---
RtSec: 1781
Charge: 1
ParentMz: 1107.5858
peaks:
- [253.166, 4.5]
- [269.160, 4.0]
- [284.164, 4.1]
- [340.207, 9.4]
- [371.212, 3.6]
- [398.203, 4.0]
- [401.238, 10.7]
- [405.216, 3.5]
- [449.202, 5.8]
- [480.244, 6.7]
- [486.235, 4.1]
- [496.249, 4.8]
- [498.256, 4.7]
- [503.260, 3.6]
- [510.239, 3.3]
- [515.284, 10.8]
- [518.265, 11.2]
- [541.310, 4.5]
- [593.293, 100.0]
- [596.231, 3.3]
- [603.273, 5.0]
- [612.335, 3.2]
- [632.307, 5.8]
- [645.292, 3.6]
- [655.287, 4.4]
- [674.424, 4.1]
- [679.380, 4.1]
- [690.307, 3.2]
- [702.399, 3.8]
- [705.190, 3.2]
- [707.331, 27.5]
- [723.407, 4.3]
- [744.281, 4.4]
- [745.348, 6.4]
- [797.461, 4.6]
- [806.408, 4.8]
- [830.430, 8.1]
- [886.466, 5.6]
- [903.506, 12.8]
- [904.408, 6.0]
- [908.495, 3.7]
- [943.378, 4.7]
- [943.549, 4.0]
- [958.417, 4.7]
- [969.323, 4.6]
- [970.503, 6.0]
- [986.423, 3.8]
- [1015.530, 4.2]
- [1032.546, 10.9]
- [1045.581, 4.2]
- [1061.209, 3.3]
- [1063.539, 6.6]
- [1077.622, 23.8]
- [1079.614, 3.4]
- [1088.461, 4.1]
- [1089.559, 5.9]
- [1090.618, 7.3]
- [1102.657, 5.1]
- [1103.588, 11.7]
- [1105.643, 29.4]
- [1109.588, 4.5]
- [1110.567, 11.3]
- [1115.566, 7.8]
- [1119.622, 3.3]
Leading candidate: TTVVNPKYEG (very strong, 99%)
PTMs: none
Molecular formula: C49H78N12O17
Theoretical neutral mass: 1106.5608 Da
Protein: Integrin beta-1 (ITGB1, P05556)
Location: 788-797
Species: Homo sapiens
Precursor neutral mass: 1106.579 Da
Annotation: 401.238: b4, 496.249: y4, 498.256: b5-NH3, 503.260: int NPKY, 515.284: b5, 518.265: int PKYE, 593.293: y5, 612.335: b6, 690.307: y6-NH3, 707.331: y6, 723.407: b7-NH3, 806.408: y7, 886.466: b8-NH3, 903.506: b8, 1015.530: b9-NH3, 1032.546: b9, 1089.559: precursor-H2O

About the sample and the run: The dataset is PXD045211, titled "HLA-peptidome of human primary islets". The sample material stems from Homo sapiens. Sample details: material: pancreatic islets; clinical group: non-diabetic donor; treatment: none (untreated); extract: HLA class I-bound peptides (W6/32 immunoprecipitation). Prep note: protease digestion skipped. Acquired on timsTOF SCP.